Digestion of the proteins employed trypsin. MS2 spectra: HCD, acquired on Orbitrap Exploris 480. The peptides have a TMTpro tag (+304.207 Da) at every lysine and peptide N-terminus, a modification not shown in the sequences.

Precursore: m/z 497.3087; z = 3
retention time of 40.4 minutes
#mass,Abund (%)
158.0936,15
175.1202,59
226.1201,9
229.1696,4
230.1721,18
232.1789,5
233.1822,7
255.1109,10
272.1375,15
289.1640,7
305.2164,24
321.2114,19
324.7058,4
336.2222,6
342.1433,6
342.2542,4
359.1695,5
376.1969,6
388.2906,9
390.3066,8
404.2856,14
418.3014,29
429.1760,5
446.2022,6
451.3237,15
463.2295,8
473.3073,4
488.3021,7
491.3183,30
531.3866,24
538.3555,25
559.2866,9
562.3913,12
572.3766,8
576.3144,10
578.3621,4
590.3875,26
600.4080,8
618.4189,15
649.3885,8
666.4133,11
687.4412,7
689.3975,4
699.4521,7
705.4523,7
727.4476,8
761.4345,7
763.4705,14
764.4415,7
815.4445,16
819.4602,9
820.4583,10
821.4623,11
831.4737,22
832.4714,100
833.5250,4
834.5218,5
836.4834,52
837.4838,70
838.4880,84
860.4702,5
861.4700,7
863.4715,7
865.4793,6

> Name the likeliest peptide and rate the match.
VSVHPQSK
Confidence: 99%
Next best: none in contention

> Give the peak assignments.
451.3237 → y1 +K
538.3555 → y2 +S
666.4133 → y3 +Q
763.4705 → y4 +P
404.2856 → b1 +V
491.3183 → b2 +S
590.3875 → b3 +V
727.4476 → b4 +H
649.3885 → y3-NH3
324.7058 → y3-H2O²⁺
473.3073 → b2-H2O
572.3766 → b3-H2O
562.3913 → a3
699.4521 → a4
305.2164 → whole tag

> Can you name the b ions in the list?
b1, b2, b3 and b4.

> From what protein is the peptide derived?
Microfibrillar-associated protein 3-like (Mfap3l, Q9D3X9), residues 319 to 326.